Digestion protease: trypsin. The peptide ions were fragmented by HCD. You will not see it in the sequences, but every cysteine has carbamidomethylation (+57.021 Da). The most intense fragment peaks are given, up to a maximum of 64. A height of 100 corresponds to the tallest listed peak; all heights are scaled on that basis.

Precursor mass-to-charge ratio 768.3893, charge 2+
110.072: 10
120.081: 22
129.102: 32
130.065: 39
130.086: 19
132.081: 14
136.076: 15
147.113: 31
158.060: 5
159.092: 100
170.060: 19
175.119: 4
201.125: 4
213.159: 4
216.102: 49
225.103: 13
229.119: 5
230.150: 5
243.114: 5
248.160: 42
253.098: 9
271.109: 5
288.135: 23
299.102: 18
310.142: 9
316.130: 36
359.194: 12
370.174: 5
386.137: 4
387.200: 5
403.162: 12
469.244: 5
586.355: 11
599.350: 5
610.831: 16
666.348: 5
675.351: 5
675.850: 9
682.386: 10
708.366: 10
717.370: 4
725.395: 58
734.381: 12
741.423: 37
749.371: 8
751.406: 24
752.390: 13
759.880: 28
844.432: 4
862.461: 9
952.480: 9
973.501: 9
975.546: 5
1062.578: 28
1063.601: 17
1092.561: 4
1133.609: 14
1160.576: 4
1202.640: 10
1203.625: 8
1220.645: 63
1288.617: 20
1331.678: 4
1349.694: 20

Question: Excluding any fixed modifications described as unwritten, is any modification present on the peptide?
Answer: No, nothing to report.

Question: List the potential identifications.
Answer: WESASLLRSEETK
Confidence: secure, 99%
Other contenders: n/a

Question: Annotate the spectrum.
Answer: y1 = 147.113, y2 = 248.160, y6 = 749.371, y7 = 862.461, y8 = 975.546, y9 = 1062.578, y10 = 1133.609, y11 = 1220.645, y11^2 = 610.831, y12 = 1349.694, y12^2 = 675.351, b2 = 316.130, b3 = 403.162, b11 = 1288.617, y1-H2O = 129.102, y1-NH3 = 130.086, y2-H2O = 230.150, y3-H2O = 359.194, y11-H2O = 1202.640, y11-NH3 = 1203.625, y12-H2O = 1331.678, y12-H2O^2 = 666.348, a2 = 288.135, precursor-NH3^2 = 759.880, SL internal = 201.125, Imm-W = 159.092

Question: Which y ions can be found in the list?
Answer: y1, y2, y6, y7, y8, y9, y10, y11 and y12.